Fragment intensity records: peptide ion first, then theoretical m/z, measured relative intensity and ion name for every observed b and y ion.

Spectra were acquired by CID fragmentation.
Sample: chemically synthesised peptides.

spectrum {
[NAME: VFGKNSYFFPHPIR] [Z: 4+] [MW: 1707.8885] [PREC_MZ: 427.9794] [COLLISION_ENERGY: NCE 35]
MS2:
175.119|0.08 y1
193.132|0.09 y3++
207.127|0.01 y5+++
216.634|0.01 b4++
247.144|1.00 b2
256.150|0.01 y6+++
261.661|0.12 y4++
273.655|0.01 b5++
288.203|0.02 y2
304.166|0.02 b3
305.173|0.11 y7+++
310.187|0.70 y5++
317.171|0.04 b6++
359.527|0.04 y8+++
383.722|0.17 y6++
385.256|0.88 y3
388.538|0.07 y9+++
398.703|0.33 b7++
432.261|0.02 b4
442.221|0.18 b11+++
469.251|0.14 y11+++
472.237|0.06 b8++
474.572|0.01 b12+++
512.266|0.05 b13+++
522.315|0.13 y4
546.303|0.05 b5
582.303|0.19 y9++
594.298|0.03 b10++
619.367|0.33 y5
633.336|0.05 b6
639.325|0.55 y10++
662.827|0.10 b11++
703.372|0.01 y11++
711.354|0.01 b12++
731.883|0.01 y12++
766.436|0.03 y6
796.399|0.05 b7
913.504|0.01 y7
943.467|0.01 b8
1090.536|0.01 b9
}

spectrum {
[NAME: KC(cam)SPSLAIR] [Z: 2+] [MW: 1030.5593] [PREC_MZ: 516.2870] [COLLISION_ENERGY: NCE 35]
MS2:
175.119|0.03 y1
237.112|0.02 b4++
280.182|0.01 y5++
280.628|0.01 b5++
288.203|0.01 y2
289.133|0.09 b2
328.708|0.02 y6++
337.171|0.01 b6++
359.240|0.06 y3
372.224|0.01 y7++
372.689|0.01 b7++
376.165|0.04 b3
429.231|0.01 b8++
452.239|0.07 y8++
472.324|0.02 y4
473.218|0.01 b4
559.356|0.02 y5
560.250|0.01 b5
656.409|0.36 y6
673.334|0.01 b6
743.441|0.60 y7
744.371|0.21 b7
857.455|0.05 b8
903.472|1.00 y8
}

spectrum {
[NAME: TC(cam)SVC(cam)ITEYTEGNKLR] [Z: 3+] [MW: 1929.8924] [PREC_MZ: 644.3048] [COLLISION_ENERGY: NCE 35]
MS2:
262.086|0.06 b2
288.203|0.01 y2
294.185|0.01 y5++
349.118|0.02 b3
409.230|0.01 y7++
416.298|0.01 y3
448.186|0.01 b4
490.762|0.01 y8++
530.341|0.01 y4
555.283|0.02 y9++
587.362|0.05 y5
605.807|0.06 y10++
608.217|0.15 b5
662.349|0.05 y11++
716.405|0.03 y6
721.301|0.01 b6
742.364|0.20 y12++
791.898|0.15 y13++
817.453|0.02 y7
822.348|0.01 b7
822.356|0.01 b14++
835.414|1.00 y14++
878.898|0.01 b15++
915.430|0.05 y15++
951.391|0.01 b8
980.516|0.01 y8
1109.559|0.01 y9
1114.454|0.01 b9
1210.606|0.01 y10
1215.502|0.01 b10
1323.690|0.01 y11
1483.721|0.01 y12
1582.789|0.01 y13
}

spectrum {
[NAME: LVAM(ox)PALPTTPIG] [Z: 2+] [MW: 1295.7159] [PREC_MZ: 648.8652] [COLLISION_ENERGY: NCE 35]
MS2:
189.123|0.01 y2
213.160|0.01 b2
284.197|0.01 b3
286.176|0.03 y3
387.224|0.01 y4
431.232|0.02 b4
488.271|0.01 y5
528.285|0.01 b5
585.324|0.90 y6
599.322|0.03 b6
698.408|0.03 y7
712.406|1.00 b7
769.445|0.01 y8
809.459|0.01 b8
866.498|0.04 y9
910.507|0.02 b9
1011.554|0.07 b10
1013.534|0.01 y10
1084.571|0.01 y11
1108.607|0.01 b11
1183.639|0.01 y12
}

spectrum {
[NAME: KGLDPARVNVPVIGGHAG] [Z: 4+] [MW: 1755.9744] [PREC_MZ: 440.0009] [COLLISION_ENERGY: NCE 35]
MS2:
142.571|0.01 y3++
147.076|0.01 y2
150.108|0.01 b3++
171.082|0.01 y4++
186.124|0.01 b2
199.593|0.01 y5++
207.621|0.01 b4++
246.813|0.01 b7+++
256.135|0.33 y6++
256.147|0.33 b5++
284.135|0.01 y3
291.666|0.01 b6++
299.208|0.01 b3
305.669|0.01 y7++
341.157|0.07 y4
369.716|0.02 b7++
398.178|0.57 y5
403.730|0.02 y9++
414.235|0.03 b4
416.239|0.11 y13+++
416.247|0.11 b12+++
419.251|0.01 b8++
448.590|0.06 y14+++
460.751|0.01 y10++
472.949|0.05 b14+++
476.272|0.06 b9++
486.932|0.03 y15+++
510.285|0.01 y11++
511.262|0.68 y6
511.287|0.68 b5
524.627|0.02 y16+++
537.642|0.01 b16+++
543.634|0.02 y17+++
561.321|0.02 b17+++
574.333|0.07 b11++
582.325|0.01 b6
588.336|0.01 y12++
610.331|0.07 y7
623.854|1.00 y13++
623.867|1.00 b12++
672.381|0.01 y14++
680.409|0.04 b13++
707.383|0.02 y8
729.894|0.01 y15++
737.430|0.01 b15++
738.426|0.01 b7
786.436|0.01 y16++
806.452|0.01 y9
837.494|0.01 b8
841.478|0.01 b17++
920.495|0.01 y10
951.537|0.01 b9
1050.605|0.01 b10
}

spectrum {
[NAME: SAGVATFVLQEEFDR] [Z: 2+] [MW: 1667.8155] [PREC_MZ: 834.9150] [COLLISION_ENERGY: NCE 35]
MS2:
290.146|0.06 y2
315.166|0.08 b4
386.203|0.08 b5
437.214|0.22 y3
468.725|0.01 y7++
487.251|0.05 b6
518.259|0.01 y8++
566.257|0.29 y4
591.793|0.01 y9++
634.320|0.13 b7
642.317|0.02 y10++
677.836|0.07 y11++
695.299|0.49 y5
727.370|0.03 y12++
733.388|0.24 b8
755.880|0.12 y13++
791.399|0.01 y14++
823.358|0.63 y6
846.472|0.11 b9
936.442|1.00 y7
974.531|0.20 b10
1035.510|0.77 y8
1103.573|0.15 b11
1182.579|0.48 y9
1232.616|0.16 b12
1283.627|0.47 y10
1354.664|0.47 y11
1379.684|0.07 b13
1453.732|0.01 y12
1494.711|0.05 b14
1510.754|0.01 y13
1581.791|0.01 y14
}

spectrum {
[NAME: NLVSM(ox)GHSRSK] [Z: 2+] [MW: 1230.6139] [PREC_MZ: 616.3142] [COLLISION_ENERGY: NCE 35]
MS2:
228.134|0.29 b2
234.145|0.07 y2
307.672|0.01 y5++
327.203|0.49 b3
336.183|0.01 y6++
378.179|0.01 b7++
390.246|0.12 y3
409.701|0.04 y7++
414.235|0.07 b4
421.695|0.06 b8++
453.217|0.26 y8++
477.278|0.35 y4
499.745|0.18 b9++
502.751|0.87 y9++
543.261|0.28 b10++
559.293|0.29 y10++
561.270|0.08 b5
614.337|0.01 y5
618.292|0.01 b6
671.358|0.36 y6
755.350|0.26 b7
818.394|0.17 y7
842.383|0.25 b8
905.426|1.00 y8
998.484|0.15 b9
1004.494|0.34 y9
1085.516|0.07 b10
1117.578|0.01 y10
}

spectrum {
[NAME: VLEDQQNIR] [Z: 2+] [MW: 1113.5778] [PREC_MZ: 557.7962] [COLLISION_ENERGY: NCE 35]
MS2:
175.119|0.07 y1
213.160|0.24 b2
288.203|0.10 y2
329.685|0.01 y5++
342.202|0.08 b3
387.199|0.01 y6++
402.246|0.16 y3
451.720|0.27 y7++
457.229|0.12 b4
508.262|0.25 y8++
530.305|0.17 y4
585.288|0.07 b5
658.363|0.16 y5
713.346|0.08 b6
773.390|0.41 y6
827.389|0.04 b7
902.433|1.00 y7
940.473|0.13 b8
1015.517|0.02 y8
}

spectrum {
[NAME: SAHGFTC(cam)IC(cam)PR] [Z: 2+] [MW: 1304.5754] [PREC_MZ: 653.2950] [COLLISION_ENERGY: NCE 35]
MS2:
272.172|0.04 y2
296.135|0.10 b3
301.140|0.01 b6++
353.157|0.05 b4
353.162|0.05 y5++
381.155|0.03 b7++
432.202|0.08 y3
437.697|0.02 b8++
477.220|0.01 y7++
500.225|0.18 b5
505.731|0.27 y8++
545.286|0.04 y4
566.239|0.05 b10++
574.260|1.00 y9++
601.273|0.06 b6
705.317|0.10 y5
761.304|0.02 b7
806.365|0.31 y6
874.388|0.08 b8
953.433|0.13 y7
1010.455|0.41 y8
1034.418|0.04 b9
1131.471|0.03 b10
1147.514|0.03 y9
1218.551|0.01 y10
}

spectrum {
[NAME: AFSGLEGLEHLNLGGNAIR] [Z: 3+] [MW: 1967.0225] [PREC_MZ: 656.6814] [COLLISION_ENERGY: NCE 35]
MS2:
219.113|0.04 b2
237.145|0.01 y4++
288.203|0.02 y2
294.167|0.01 y6++
306.145|0.02 b3
350.709|0.02 y7++
359.240|0.01 y3
363.166|0.01 b4
407.730|0.01 y8++
464.272|0.02 y9++
473.283|0.01 y4
476.250|0.06 b5
521.254|0.02 b10++
530.305|0.06 y5
532.802|0.07 y10++
587.326|0.37 y6
597.323|0.09 y11++
605.293|0.06 b6
634.817|0.11 b12++
653.865|0.01 y12++
662.314|0.01 b7
682.376|0.30 y13++
691.359|0.29 b13++
700.410|0.09 y7
719.870|0.04 b14++
746.897|0.27 y14++
748.381|0.04 b15++
775.398|0.03 b8
803.439|0.10 y15++
814.453|0.05 y8
831.950|0.26 y16++
840.921|0.02 b17++
875.466|1.00 y17++
897.463|0.04 b18++
904.441|0.01 b9
927.537|0.02 y9
949.000|0.01 y18++
1041.500|0.01 b10
1064.596|0.01 y10
1154.584|0.01 b11
1193.639|0.01 y11
1268.627|0.01 b12
1306.723|0.01 y12
1381.711|0.01 b13
}